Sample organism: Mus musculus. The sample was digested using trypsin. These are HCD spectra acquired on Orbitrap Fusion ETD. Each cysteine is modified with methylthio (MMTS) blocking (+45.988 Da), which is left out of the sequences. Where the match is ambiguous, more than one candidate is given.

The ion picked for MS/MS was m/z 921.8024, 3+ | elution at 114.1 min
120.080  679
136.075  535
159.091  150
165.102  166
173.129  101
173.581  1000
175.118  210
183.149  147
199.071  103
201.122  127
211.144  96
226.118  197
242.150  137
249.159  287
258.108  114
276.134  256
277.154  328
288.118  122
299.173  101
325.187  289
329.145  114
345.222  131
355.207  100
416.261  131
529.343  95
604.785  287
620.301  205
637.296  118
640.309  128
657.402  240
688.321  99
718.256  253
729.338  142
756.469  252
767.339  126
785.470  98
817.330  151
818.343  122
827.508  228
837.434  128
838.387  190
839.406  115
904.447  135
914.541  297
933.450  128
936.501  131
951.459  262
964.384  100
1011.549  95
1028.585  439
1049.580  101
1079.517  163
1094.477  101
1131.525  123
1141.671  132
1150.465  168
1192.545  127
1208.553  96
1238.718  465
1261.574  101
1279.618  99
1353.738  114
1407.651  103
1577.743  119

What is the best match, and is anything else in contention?
IYVPQVCEDVFADPLNSAVQLAGLR
Estimated confidence: 99%

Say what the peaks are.
120.080 (imm(F)), 136.075 (imm(Y)), 175.118 (y(1)), 242.150 (int(LAG)), 249.159 (a(2)), 277.154 (b(2)), 325.187 (int(VPQ)), 345.222 (y(3)), 416.261 (y(4)), 529.343 (y(5)), 657.402 (y(6)), 718.256 (int(PQVCED)), 756.469 (y(7)), 827.508 (y(8)), 914.541 (y(9)), 1011.549 (y(10)-17), 1028.585 (y(10)), 1141.671 (y(11)), 1192.545 (b(10)), 1238.718 (y(12)), 1353.738 (y(13))

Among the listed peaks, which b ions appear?
b2 and b10.

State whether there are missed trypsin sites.
No missed sites.

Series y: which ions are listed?
y1, y3, y4, y5, y6, y7, y8, y9, y10, y11, y12 and y13.